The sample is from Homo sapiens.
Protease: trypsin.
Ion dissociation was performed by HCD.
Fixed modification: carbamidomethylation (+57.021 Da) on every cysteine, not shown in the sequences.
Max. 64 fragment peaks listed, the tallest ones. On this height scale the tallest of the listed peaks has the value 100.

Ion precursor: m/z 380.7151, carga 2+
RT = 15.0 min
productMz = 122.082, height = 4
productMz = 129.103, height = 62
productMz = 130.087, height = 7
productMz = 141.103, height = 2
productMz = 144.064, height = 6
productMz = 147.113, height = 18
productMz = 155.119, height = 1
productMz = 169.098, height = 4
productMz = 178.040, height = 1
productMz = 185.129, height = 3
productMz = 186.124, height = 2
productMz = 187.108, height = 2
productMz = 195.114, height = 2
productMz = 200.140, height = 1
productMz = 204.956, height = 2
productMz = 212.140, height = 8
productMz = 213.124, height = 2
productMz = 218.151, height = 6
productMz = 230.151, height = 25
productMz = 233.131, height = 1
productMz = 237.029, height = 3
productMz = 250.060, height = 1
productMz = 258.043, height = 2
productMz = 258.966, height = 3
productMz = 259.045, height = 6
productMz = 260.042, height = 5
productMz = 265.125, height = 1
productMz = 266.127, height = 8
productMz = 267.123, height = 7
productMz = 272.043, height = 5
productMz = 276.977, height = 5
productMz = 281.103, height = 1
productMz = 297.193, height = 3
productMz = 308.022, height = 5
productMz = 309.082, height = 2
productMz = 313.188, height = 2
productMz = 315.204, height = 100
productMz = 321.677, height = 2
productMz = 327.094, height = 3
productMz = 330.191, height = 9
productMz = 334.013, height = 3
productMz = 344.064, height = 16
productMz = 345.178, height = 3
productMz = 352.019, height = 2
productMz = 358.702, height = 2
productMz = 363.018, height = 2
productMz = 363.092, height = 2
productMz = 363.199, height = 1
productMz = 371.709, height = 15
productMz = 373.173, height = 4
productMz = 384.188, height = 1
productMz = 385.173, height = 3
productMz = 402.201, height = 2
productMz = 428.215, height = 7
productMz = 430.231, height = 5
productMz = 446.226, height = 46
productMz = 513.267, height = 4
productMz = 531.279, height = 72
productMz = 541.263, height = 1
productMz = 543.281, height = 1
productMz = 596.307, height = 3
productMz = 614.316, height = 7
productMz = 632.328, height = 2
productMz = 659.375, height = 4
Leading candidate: TKTDPAK 99%
Modifications: none
Chemical formula: C32H57N9O12
Mass error: +3.9 ppm
From protein: WD repeat-containing protein 20 (WDR20, Q8TBZ3)
Location: 501-507
Organism: Homo sapiens
Fragment matches: 147.113 -> y1, 218.151 -> y2, 315.204 -> y3, 430.231 -> y4, 531.279 -> y5, 659.375 -> y6, 330.191 -> y6 2+, 230.151 -> b2, 446.226 -> b4, 543.281 -> b5, 614.316 -> b6, 129.103 -> y1-H2O, 130.087 -> y1-NH3, 200.140 -> y2-H2O, 297.193 -> y3-H2O, 513.267 -> y5-H2O, 321.677 -> y6-NH3 2+, 212.140 -> b2-H2O, 213.124 -> b2-NH3, 313.188 -> b3-H2O, 428.215 -> b4-H2O, 596.307 -> b6-H2O, 371.709 -> precursor-H2O 2+, 141.103 -> internal PA-CO, 169.098 -> internal PA, 345.178 -> internal KTD, 385.173 -> internal TDPA